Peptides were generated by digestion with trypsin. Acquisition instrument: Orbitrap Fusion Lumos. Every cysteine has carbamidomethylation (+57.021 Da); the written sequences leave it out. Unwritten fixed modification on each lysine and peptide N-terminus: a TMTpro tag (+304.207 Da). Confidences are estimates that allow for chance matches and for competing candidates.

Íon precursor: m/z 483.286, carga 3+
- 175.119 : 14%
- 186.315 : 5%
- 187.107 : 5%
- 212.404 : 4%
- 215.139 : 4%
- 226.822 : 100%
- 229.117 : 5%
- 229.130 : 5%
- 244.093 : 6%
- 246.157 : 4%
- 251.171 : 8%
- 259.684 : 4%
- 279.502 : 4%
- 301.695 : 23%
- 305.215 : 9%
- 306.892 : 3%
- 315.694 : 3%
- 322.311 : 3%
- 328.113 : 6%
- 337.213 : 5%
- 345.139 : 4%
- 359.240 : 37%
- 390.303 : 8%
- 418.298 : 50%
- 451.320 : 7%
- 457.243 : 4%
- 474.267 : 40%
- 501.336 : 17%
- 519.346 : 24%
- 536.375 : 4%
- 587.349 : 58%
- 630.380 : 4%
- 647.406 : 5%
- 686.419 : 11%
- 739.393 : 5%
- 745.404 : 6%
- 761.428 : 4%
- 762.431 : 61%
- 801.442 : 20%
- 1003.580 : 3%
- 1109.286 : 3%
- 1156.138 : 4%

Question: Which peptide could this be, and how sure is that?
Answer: LTQDVLDIAR (confidence 0.99)

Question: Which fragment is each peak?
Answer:
175.119,y1
229.117,internal LD
229.130,y2-17
244.093,internal QD
246.157,y2
305.215,whole tag
345.139,internal TQD
359.240,y3
390.303,a1
418.298,b1
457.243,y4-17
474.267,y4
501.336,b2-18
519.346,b2
587.349,y5
630.380,b3-17
647.406,b3
686.419,y6
745.404,b4-17
762.431,b4
801.442,y7

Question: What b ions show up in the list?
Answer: b1, b2, b3 and b4.

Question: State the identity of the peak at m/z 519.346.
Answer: The ion b2 accounts for m/z 519.346: the first 2 residues (LT), charge 1+.